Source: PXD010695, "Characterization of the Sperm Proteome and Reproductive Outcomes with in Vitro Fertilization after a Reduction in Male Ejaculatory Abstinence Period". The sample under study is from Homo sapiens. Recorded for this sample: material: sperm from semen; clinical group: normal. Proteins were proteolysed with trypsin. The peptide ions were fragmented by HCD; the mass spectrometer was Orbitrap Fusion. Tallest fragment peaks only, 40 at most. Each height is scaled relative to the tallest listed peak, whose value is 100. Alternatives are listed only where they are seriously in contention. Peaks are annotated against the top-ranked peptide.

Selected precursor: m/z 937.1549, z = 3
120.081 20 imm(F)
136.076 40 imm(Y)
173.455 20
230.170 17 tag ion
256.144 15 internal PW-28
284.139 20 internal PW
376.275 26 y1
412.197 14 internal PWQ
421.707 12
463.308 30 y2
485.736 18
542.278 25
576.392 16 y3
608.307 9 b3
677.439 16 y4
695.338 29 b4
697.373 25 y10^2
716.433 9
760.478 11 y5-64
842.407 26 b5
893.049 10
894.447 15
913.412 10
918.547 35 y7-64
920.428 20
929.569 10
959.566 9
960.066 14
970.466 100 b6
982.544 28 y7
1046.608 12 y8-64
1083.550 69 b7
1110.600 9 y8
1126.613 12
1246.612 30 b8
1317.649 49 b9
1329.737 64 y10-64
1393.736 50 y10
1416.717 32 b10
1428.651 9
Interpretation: [TMT6plex]-AFC[Carbamidomethyl]SFQIYAVPWQGTM[Oxidation]TLSK[TMT6plex]
Assignment confidence: 0.99
Not ruled out: none
Mods: a TMT 6/10/11-plex tag on the N-terminus, carbamidomethylation on C3, oxidation on M16 and a TMT 6/10/11-plex tag on K20 | Calculated mass: 2808.4385 Da | Share of listed intensity explained: 80% | Bond coverage: 14 of 19 | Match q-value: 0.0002 | Precursor neutral mass: 2808.443 Da | Order taken from the database: A1-C3, P11-W12, G14-M16